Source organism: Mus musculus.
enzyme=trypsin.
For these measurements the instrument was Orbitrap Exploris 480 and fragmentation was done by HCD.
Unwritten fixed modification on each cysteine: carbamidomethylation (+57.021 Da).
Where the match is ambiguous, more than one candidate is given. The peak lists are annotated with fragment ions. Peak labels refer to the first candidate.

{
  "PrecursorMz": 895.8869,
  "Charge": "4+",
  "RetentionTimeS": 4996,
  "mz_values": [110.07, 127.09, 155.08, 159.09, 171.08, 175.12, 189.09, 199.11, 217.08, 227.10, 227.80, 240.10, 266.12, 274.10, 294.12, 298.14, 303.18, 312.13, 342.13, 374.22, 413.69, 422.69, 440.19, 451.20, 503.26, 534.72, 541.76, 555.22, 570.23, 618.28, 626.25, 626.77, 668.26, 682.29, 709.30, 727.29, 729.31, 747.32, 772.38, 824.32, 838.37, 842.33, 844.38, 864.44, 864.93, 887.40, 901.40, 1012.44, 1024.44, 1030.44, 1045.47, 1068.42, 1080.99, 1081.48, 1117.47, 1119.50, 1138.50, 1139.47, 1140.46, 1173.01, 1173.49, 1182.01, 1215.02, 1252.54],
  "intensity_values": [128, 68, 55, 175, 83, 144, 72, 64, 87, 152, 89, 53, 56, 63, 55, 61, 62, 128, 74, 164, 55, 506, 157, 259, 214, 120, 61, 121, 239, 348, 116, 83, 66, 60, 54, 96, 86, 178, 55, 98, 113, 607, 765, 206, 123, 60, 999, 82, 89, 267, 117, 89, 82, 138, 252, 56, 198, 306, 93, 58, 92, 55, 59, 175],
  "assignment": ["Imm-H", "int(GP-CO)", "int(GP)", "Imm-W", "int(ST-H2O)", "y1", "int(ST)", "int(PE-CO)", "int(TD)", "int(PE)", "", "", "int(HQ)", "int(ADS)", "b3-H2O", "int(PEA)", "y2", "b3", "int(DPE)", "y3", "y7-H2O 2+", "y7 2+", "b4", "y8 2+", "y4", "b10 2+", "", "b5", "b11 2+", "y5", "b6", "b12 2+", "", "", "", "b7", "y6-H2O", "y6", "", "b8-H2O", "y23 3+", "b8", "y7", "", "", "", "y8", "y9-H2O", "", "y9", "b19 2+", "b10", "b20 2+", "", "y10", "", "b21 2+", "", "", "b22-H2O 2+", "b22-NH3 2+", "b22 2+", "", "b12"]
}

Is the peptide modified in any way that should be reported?
Modifications to report: none.

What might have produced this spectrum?
SSHQDATDPEALWGVHQTEADSTSEGPEDEAQR
Posterior probability: 99%
Other possibilities: nothing close

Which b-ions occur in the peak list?
b3, b4, b5, b6, b7, b8, b10, b11, b12, b19, b20, b21 and b22.

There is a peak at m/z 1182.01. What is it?
m/z 1182.01 is assigned as b22 2+, that is, the first 22 residues (SSHQDATDPEALWGVHQTEADS), charge 2+.